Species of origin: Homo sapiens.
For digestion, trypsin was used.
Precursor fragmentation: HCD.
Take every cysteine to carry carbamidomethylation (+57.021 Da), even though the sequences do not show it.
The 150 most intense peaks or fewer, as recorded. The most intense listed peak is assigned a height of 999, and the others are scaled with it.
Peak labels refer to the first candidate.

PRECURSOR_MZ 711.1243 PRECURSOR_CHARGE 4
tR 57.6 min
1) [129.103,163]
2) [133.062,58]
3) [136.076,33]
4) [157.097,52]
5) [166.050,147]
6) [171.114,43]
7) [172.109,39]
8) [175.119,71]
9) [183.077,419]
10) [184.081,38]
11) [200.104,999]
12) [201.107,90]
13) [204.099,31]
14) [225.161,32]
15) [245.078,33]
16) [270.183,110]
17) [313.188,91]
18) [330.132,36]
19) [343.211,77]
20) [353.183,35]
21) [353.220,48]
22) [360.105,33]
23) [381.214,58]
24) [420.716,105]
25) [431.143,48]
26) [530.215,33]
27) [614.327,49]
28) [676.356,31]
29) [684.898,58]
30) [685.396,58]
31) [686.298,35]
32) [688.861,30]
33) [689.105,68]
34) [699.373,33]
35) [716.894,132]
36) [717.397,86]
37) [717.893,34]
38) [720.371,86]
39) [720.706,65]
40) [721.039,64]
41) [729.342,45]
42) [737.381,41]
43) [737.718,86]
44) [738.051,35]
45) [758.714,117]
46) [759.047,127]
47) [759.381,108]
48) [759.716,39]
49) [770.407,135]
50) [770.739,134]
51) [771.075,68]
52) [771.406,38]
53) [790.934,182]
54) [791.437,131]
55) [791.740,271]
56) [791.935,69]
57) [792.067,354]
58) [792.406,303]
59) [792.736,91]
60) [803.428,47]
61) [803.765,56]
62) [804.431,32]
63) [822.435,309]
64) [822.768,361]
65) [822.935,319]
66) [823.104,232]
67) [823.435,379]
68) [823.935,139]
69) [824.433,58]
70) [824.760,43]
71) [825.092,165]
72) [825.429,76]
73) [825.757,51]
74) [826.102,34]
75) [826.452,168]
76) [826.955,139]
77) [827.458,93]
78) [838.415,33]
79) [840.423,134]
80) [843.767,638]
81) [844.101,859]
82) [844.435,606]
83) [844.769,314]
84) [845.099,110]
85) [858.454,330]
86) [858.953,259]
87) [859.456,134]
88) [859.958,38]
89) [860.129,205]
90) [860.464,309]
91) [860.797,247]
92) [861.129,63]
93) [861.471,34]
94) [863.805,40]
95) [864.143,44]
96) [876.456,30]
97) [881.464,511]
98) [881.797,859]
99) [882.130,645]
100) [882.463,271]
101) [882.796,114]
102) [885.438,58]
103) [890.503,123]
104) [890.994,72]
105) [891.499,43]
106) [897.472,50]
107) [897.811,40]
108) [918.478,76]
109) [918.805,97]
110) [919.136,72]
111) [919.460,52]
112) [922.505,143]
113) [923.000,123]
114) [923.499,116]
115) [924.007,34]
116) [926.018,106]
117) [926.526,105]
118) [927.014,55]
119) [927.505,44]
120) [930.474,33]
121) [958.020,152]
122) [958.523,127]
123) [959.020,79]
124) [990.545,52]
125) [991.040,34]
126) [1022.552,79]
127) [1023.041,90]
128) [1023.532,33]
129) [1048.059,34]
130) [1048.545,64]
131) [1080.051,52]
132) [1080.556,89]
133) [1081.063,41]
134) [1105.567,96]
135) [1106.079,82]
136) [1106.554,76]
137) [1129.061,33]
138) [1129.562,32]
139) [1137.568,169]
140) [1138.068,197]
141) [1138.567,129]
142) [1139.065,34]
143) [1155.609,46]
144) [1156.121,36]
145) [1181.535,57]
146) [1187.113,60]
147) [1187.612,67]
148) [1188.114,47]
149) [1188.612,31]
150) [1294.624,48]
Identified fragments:
internal GV-28: 129.103
internal GV: 157.097
internal IG: 171.114
a2: 172.109
y1: 175.119
b2-17: 183.077
b2-17 isotope: 184.081
b2: 200.104
b2 isotope: 201.107
internal DE: 245.078
internal IGV: 270.183
b3: 313.188
internal VDD: 330.132
b4-17: 353.183
internal DDE: 360.105
internal DDEA: 431.143
y12-64^2: 684.898
y12-64^2 isotope: 685.396
y12^2: 716.894
y12^2 isotope: 717.397
y12^2 2nd isotope: 717.893
y19^3: 720.371
y19^3 isotope: 720.706
y19^3 2nd isotope: 721.039
y20^3: 758.714
y20^3 isotope: 759.047
y20^3 2nd isotope: 759.381
y20^3 3rd isotope: 759.716
y21^3: 791.740
y21^3 isotope: 792.067
y21^3 2nd isotope: 792.406
y21^3 3rd isotope: 792.736
y15-64^2: 826.452
y15-64^2 isotope: 826.955
y15-64^2 2nd isotope: 827.458
y23^3: 843.767
y23^3 isotope: 844.101
y23^3 2nd isotope: 844.435
y23^3 3rd isotope: 844.769
y15^2: 858.454
y15^2 isotope: 858.953
y15^2 2nd isotope: 859.456
y15^2 3rd isotope: 859.958
y24^3: 881.464
y24^3 isotope: 881.797
y24^3 2nd isotope: 882.130
y24^3 3rd isotope: 882.463
y16-64^2: 890.503
y16^2: 922.505
y16^2 isotope: 923.000
y16^2 2nd isotope: 923.499
y16^2 3rd isotope: 924.007
y17-64^2: 926.018
y17-64^2 isotope: 926.526
y17^2: 958.020
y17^2 isotope: 958.523
y17^2 2nd isotope: 959.020
y19-64^2: 1048.059
y19^2: 1080.051
y19^2 isotope: 1080.556
y19^2 2nd isotope: 1081.063
y20-64^2: 1105.567
y20-64^2 isotope: 1106.079
y20-17^2: 1129.061
y20-17^2 isotope: 1129.562
y20^2: 1137.568
y20^2 isotope: 1138.068
y20^2 2nd isotope: 1138.567
y20^2 3rd isotope: 1139.065
y21^2: 1187.113
y21^2 isotope: 1187.612
y21^2 2nd isotope: 1188.114
y21^2 3rd isotope: 1188.612
First choice: AQIGVVDDEAKAPDLMQIM[Oxidation]EAVLGRR
Estimated confidence: moderate
Not ruled out: AQIGVVDDEAKAPDLM[Oxidation]QIMEAVLGRR [very low]
The site of the modification is ambiguous.
Protein: Villin-like protein (VILL, O15195) | Organism: Homo sapiens